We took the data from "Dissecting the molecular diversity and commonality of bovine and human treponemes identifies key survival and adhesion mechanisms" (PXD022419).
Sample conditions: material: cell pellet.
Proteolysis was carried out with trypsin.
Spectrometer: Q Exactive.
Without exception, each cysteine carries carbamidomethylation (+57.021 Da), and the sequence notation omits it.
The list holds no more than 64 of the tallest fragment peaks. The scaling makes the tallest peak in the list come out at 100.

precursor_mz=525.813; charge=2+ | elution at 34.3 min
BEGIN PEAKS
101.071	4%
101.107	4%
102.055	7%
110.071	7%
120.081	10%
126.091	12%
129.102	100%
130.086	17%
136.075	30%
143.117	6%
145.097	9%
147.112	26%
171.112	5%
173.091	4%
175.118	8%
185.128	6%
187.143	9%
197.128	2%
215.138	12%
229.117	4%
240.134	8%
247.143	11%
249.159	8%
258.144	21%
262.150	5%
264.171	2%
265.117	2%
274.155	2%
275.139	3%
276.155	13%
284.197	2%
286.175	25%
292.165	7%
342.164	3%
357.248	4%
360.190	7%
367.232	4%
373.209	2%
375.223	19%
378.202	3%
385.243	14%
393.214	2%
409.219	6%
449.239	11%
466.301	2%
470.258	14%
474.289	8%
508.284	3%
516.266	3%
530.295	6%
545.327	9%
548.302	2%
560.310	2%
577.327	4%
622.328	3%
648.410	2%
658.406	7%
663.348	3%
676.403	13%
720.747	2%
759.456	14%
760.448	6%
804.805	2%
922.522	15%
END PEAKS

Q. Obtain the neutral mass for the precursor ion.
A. That works out to 1049.611 Da: (m/z − 1.00728) × 2.

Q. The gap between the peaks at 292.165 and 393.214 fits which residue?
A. The spacing of 101.049 matches threonine (T), whose residue mass is 101.048.

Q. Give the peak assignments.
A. 101.107 (a1) | 102.055 (imm(E)) | 129.102 (y1-H2O) | 130.086 (y1-NH3) | 136.075 (imm(Y)) | 147.112 (y1) | 258.144 (y2-H2O) | 264.171 (a2) | 274.155 (b2-H2O) | 275.139 (b2-NH3) | 276.155 (y2) | 284.197 (internal LAV) | 286.175 (internal TLA) | 292.165 (b2) | 360.190 (internal YTL-H2O) | 375.223 (y3) | 378.202 (internal YTL) | 385.243 (internal TLAV) | 393.214 (b3) | 449.239 (internal YTLA) | 474.289 (y4) | 545.327 (y5) | 560.310 (b5-NH3) | 577.327 (b5) | 648.410 (a6) | 658.406 (y6) | 676.403 (b6) | 759.456 (y7) | 922.522 (y8)

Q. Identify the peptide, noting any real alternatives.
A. KYTLAVVEK
Reliability: confident